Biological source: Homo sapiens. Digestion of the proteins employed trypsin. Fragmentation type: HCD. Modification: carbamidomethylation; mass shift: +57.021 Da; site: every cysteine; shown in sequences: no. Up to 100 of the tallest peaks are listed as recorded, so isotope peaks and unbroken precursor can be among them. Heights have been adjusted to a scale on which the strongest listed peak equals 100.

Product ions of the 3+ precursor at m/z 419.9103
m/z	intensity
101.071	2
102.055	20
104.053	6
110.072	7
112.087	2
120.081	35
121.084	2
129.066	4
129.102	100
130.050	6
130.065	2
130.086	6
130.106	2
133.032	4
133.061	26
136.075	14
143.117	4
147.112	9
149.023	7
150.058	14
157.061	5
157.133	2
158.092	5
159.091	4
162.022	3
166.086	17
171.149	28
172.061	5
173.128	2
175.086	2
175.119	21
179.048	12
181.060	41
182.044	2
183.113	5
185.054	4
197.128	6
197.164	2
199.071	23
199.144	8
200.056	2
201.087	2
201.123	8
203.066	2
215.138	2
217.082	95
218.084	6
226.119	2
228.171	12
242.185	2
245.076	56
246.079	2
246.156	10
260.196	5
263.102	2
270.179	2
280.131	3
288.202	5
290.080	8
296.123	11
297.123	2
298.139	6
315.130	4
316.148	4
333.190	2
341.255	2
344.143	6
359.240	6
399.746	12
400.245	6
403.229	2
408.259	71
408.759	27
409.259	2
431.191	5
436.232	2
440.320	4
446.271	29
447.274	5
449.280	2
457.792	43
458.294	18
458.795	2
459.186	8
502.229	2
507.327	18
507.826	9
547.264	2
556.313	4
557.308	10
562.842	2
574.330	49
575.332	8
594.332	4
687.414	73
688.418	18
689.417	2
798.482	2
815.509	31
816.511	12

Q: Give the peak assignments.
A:
101.07	Imm-Q
102.06	Imm-E
112.09	Imm-R-NH3
158.09	y1-NH3
171.15	int. VV-CO
173.13	int. SL-CO
175.12	y1
183.11	int. SL-H2O
199.14	int. VV
201.12	int. SL
217.08	a2
218.08	a2 isotope
228.17	int. VK
242.19	int. KI
245.08	b2
246.08	b2 isotope
246.16	y2
316.15	a3
341.26	int. VKI
344.14	b3
359.24	y3
399.75	y7-NH3^2+
400.25	y7-NH3^2+ isotope
408.26	y7^2+
408.76	y7^2+ isotope
409.26	y7^2+ 2nd isotope
440.32	int. VVKI
446.27	y4
447.27	y4 isotope
449.28	y8-NH3^2+
457.79	y8^2+
458.29	y8^2+ isotope
458.80	y8^2+ 2nd isotope
507.33	y9^2+
507.83	y9^2+ isotope
557.31	y5-NH3
562.84	y10-H2O^2+
574.33	y5
575.33	y5 isotope
687.41	y6
688.42	y6 isotope
689.42	y6 2nd isotope
798.48	y7-NH3
815.51	y7
816.51	y7 isotope

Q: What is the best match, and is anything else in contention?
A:
1. DEVVKIQSLAR - confident, 99%

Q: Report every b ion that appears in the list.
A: b2 and b3.

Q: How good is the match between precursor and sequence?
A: The theoretical m/z is 419.9102, which gives an error of +0.2 ppm.